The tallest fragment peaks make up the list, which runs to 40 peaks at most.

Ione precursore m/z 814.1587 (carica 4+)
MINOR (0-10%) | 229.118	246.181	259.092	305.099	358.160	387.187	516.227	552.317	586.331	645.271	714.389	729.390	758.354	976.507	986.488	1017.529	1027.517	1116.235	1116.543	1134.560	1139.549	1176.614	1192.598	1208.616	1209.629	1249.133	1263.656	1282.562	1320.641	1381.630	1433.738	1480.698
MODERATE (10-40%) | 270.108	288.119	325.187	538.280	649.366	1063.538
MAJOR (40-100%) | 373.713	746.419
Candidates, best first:
- ASEVEEILDGNDEKYKAVSISTEPPTYLR, very high, 99%
Monoisotopic mass: 3252.6038 Da | Precursor error: +0.6 ppm | Matched intensity: 76% | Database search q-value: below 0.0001 | Organism: Mus musculus
Peak identities: 746.419 [y6+]; 373.713 [y6++]; 649.366 [y5+]; 270.108 [b3-H2O+]; 1063.538 [y9+]; 288.119 [b3+]; 325.187 [y5++]; 976.507 [y8+]; 645.271 [b6+]; 1263.656 [y11+]; 387.187 [b4+]; 358.160 [EVE internal]; 229.118 [EV internal]; 259.092 [EE internal]; 758.354 [b7+]; 552.317 [y4+]; 1176.614 [y10+]; 1134.560 [y20++]; 729.390 [y6-NH3+]; 1433.738 [y13+]; 1139.549 [b21++]; 516.227 [b5+]

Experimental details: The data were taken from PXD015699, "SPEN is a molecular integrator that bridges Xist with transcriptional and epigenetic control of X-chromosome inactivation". Material from Mus musculus was analysed. Recorded for this sample: material: nuclear extract; extract: GFP-trap immunoprecipitate. Cleavage enzyme: trypsin. Instrument: Q Exactive HF-X; fragmentation: HCD.